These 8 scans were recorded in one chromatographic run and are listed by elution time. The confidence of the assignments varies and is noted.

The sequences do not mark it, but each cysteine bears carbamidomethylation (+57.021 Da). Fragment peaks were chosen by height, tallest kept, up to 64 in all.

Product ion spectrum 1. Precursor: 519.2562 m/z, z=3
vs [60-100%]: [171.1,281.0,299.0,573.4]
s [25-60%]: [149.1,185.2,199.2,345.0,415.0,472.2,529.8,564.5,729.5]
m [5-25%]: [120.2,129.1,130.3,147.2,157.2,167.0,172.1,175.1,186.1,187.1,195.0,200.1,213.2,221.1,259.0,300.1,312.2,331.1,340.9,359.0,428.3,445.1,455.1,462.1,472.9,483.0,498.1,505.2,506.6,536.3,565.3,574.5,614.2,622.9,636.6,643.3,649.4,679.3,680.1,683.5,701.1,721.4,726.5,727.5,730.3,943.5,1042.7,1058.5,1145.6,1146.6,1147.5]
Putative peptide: VVIVSN(+0.98)GCGSHPNSK, probability 99%
Ion assignments:
| m/z | ion |
|---|---|
| 573.4 | y11++ |
| 171.1 | a2 |
| 472.2 | y9++ |
| 529.8 | y10++ |
| 199.2 | b2 |
| 564.5 | y11-H2O++ or y5-H2O |
| 445.1 | y4 |
| 622.9 | y12++ |
| 1145.6 | y11 |
| 943.5 | y9 |
| 129.1 | y1-H2O |
| 726.5 | y7 |
| 679.3 | y13++ |
| 312.2 | b3 |
| 1146.6 | y11 iso1 |
| 1058.5 | y10 |
| 147.2 | y1 |
| 331.1 | y3-NH3 |
| 727.5 | y7 iso1 |
| 428.3 | y4-NH3 |

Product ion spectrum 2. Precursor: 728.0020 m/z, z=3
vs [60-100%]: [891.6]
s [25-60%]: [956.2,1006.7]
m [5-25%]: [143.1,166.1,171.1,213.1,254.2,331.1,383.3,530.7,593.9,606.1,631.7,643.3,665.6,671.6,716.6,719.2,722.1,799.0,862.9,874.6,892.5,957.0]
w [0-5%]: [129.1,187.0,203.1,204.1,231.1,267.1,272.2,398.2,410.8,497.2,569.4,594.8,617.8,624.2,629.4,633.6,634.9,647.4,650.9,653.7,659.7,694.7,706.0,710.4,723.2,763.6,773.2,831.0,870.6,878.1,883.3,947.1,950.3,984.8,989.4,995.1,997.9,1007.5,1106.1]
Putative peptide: unassigned

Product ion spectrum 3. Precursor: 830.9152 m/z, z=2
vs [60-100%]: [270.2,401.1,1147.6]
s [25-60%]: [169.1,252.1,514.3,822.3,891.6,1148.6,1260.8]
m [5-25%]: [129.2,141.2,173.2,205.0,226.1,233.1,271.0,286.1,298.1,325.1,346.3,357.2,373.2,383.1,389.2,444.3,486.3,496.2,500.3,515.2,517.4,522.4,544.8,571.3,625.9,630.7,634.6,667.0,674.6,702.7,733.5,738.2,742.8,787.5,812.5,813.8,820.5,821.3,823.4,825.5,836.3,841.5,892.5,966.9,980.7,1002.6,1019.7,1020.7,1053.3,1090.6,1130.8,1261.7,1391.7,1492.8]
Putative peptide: PATMIGAQASSEQLEK, probability 99%
Ion assignments:
| m/z | ion |
|---|---|
| 1147.6 | y11 |
| 401.1 | b4 |
| 270.2 | b3 |
| 1148.6 | y11 iso1 |
| 169.1 | b2 |
| 1260.8 | y12 |
| 514.3 | b5 |
| 891.6 | y8 |
| 822.3 | precursor-H2O++ |
| 252.1 | b3-H2O |
| 1019.7 | y9 |
| 373.2 | a4 |
| 1090.6 | y10 |
| 1391.7 | y13 |
| 733.5 | y6 |
| 383.1 | b4-H2O |
| 820.5 | y7 |
| 1002.6 | y9-NH3 |
| 1020.7 | y9 iso1 |
| 486.3 | a5 |
| 141.2 | a2 |
| 517.4 | y4 |
| 129.2 | y1-H2O |
| 571.3 | b6 |
| 389.2 | y3 |
| 515.2 | b5 iso1 |
| 1261.7 | y12 iso1 |
| 1492.8 | y14 |
| 892.5 | y8 iso1 |
| 500.3 | y4-NH3 |
| 630.7 | y12++ |
| 841.5 | b9 |

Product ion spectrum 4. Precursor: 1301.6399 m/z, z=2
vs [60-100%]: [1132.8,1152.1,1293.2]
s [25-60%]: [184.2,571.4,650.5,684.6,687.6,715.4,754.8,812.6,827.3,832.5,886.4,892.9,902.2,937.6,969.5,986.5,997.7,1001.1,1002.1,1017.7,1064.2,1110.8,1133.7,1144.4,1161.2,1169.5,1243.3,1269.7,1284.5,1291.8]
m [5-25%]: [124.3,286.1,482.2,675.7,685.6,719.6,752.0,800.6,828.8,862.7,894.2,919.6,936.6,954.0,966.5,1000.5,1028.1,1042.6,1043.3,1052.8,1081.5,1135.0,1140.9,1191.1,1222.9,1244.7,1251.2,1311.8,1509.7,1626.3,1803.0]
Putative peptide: IWNSLSVN(+0.98)GHSDQVQHDLPAEVR, probability 60% or something unlisted, probability 40%
Ion assignments:
| m/z | ion |
|---|---|
| 1152.1 | y21++ |
| 684.6 | y6 |
| 902.2 | y16++ |
| 1291.8 | y11 |
| 892.9 | y16-H2O++ |
| 571.4 | y5 |
| 685.6 | y6 iso1 |
| 1311.8 | b12 |
| 800.6 | b7 |
| 1042.6 | y19-H2O++ |
| 936.6 | y8 |
| 1803.0 | y16 |
| 1081.5 | a10 |

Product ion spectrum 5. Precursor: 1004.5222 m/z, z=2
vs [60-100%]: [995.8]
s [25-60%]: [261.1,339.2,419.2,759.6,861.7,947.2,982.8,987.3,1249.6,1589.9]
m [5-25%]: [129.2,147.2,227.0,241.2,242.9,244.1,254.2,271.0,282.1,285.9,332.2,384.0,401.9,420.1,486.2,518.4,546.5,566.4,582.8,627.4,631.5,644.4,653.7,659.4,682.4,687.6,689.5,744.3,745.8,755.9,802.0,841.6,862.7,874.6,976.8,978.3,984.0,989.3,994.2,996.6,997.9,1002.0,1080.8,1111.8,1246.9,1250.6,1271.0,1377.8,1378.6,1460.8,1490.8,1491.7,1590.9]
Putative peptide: N(+0.98)GIVYTLDRTDGALVSANK, probability 98%
Ion assignments:
| m/z | ion |
|---|---|
| 995.8 | precursor-H2O++ |
| 947.2 | y18++ |
| 419.2 | y4 |
| 1589.9 | b15 |
| 861.7 | y16++ |
| 1249.6 | b11 |
| 759.6 | y8 |
| 261.1 | y2 |
| 1490.8 | b14 |
| 518.4 | y5 |
| 1377.8 | b13 |
| 1378.6 | b13 iso1 |
| 689.5 | b13++ |
| 1590.9 | b15 iso1 |
| 1491.7 | b14 iso1 |
| 1246.9 | y12 |
| 129.2 | y1-H2O |
| 631.5 | y6 |
| 147.2 | y1 |
| 744.3 | b7-H2O |
| 874.6 | y9 |
| 566.4 | y11++ |
| 1250.6 | b11 iso1 |
| 420.1 | y4 iso1 |
| 332.2 | y3 |
| 1460.8 | y14 |

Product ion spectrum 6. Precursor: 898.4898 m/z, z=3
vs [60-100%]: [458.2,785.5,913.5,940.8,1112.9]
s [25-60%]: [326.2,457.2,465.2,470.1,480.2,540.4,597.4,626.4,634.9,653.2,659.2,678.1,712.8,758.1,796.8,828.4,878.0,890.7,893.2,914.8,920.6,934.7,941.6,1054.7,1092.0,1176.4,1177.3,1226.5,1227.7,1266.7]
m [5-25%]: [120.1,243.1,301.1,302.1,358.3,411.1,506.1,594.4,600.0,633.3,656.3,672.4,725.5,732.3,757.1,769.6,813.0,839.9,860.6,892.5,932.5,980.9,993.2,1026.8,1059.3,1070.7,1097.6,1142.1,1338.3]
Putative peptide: (+43.01)-GATALKAEPQSLGSIEALPFAKPEPK, probability 30% or GATALK(+43.01)AEPQSLGSIEALPFAKPEPK, probability 5% or something unlisted, probability 65%
Ion assignments for the leading candidate:
| m/z | ion |
|---|---|
| 1112.9 | b22++ |
| 785.5 | b8 |
| 913.5 | y8 |
| 457.2 | b5 |
| 1226.5 | y11 |
| 678.1 | b14++ |
| 326.2 | b4-H2O |
| 470.1 | y4 |
| 892.5 | precursor-H2O+++ |
| 1026.8 | y9 |
| 120.1 | imm F |
| 656.3 | b7 |
| 1097.6 | y10 or b11 |
| 725.5 | b15-H2O++ |

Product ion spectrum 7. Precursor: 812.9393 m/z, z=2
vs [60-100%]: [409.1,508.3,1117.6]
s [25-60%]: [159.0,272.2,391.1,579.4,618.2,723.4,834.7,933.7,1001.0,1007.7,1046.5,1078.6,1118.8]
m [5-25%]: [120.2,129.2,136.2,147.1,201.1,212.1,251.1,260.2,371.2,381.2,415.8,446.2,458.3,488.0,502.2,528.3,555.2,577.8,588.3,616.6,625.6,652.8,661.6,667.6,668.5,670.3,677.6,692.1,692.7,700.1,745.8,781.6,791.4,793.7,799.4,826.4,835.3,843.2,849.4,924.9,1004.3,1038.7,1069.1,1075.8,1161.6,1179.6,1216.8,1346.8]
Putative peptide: (+27.99)-GVSHVALVTDATWLK, probability 85% or something unlisted, probability 15%
Ion assignments:
| m/z | ion |
|---|---|
| 1117.6 | y10 |
| 508.3 | b5 |
| 409.1 | b4 |
| 579.4 | b6 |
| 391.1 | b4-H2O |
| 1046.5 | y9 |
| 1007.7 | b10 |
| 159.0 | imm W |
| 933.7 | y8 |
| 1118.8 | y10 iso1 |
| 1078.6 | b11 |
| 272.2 | b3 |
| 618.2 | y5 |
| 834.7 | y7 |
| 1216.8 | y11 |
| 129.2 | y1-H2O |
| 791.4 | b8 |
| 677.6 | y12++ |
| 260.2 | y2 |
| 1179.6 | b12 |
| 381.2 | a4 |
| 446.2 | y3 |
| 147.1 | y1 |
| 1161.6 | b12-H2O |

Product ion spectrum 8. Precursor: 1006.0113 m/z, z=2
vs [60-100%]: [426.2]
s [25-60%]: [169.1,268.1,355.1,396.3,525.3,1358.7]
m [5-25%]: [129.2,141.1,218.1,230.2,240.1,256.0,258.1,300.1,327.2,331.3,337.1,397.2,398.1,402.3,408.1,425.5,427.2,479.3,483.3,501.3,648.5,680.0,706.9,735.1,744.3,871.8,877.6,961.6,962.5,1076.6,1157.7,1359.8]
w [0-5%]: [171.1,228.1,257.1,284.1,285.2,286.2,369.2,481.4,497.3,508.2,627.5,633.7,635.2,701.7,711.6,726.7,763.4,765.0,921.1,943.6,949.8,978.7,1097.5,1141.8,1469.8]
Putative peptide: (+27.99)-AASPAVQPANDPTDFVALAK, probability 90%
Ion assignments:
| m/z | ion |
|---|---|
| 426.2 | b5 |
| 1358.7 | y13 |
| 355.1 | b4 |
| 525.3 | b6 |
| 735.1 | y14-H2O++ |
| 258.1 | b3 |
| 337.1 | b4-H2O |
| 961.6 | y9 |
| 1359.8 | y13 iso1 |
| 680.0 | y13++ |
| 240.1 | b3-H2O |
| 402.3 | y4 |
| 877.6 | y17++ |
| 408.1 | b5-H2O |
| 218.1 | y2 |
| 501.3 | y5 |
| 648.5 | y6 |
| 327.2 | a4 |
| 1076.6 | y10 |
| 962.5 | y9 iso1 |
| 230.2 | a3 |
| 427.2 | b5 iso1 |
| 129.2 | y1-H2O |
| 331.3 | y3 |
| 483.3 | y5-H2O |
| 171.1 | b2 |
| 508.2 | b6-NH3 |
| 1469.8 | y14-NH3 |
| 635.2 | b7-H2O |
| 943.6 | y9-H2O |
| 497.3 | a6 |
| 921.1 | y18++ |
| 763.4 | y7 |

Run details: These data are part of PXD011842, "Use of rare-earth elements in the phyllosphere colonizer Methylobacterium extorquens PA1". This one is from Methylorubrum extorquens PA1. The sample: strain: PA1; material: bacterial cells. Proteins were cut into peptides with trypsin. Fragment spectra were generated by HCD and measured on Orbitrap Fusion. Low-resolution MS/MS; allow 0.5 m/z on fragment masses.